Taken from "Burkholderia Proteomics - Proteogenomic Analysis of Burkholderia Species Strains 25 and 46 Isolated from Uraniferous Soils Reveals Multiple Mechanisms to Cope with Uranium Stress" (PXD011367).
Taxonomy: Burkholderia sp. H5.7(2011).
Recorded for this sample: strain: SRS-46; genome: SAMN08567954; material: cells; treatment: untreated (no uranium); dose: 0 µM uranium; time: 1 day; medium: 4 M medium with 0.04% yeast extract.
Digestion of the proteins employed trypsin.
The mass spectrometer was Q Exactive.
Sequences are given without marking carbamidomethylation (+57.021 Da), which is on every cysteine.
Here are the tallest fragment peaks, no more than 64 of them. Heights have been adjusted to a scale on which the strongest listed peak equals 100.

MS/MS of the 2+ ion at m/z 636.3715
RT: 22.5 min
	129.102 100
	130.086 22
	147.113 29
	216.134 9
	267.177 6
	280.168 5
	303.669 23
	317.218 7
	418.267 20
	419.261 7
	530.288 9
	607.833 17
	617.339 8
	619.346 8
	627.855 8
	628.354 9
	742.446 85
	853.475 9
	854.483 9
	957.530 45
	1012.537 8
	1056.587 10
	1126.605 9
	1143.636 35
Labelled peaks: y1-H2O+ 129.102, y7+ 742.446, y9+ 957.530, y11+ 1143.636, y1+ 147.113, y1-NH3+ 130.086, y4+ 418.267, y10+ 1056.587, b8+ 854.483, b2+ 216.134, y8-NH3+ 853.475, y11-NH3+ 1126.605, parent-NH3++ iso1 628.354, b5+ 530.288, b10+ 1012.537, parent-NH3++ 627.855, y3+ 317.218
Proposed peptides:
  KSVSQPVQTGIK 50%
  KSVSQPVQTGLK 50%
Leucine and isoleucine cannot be told apart here.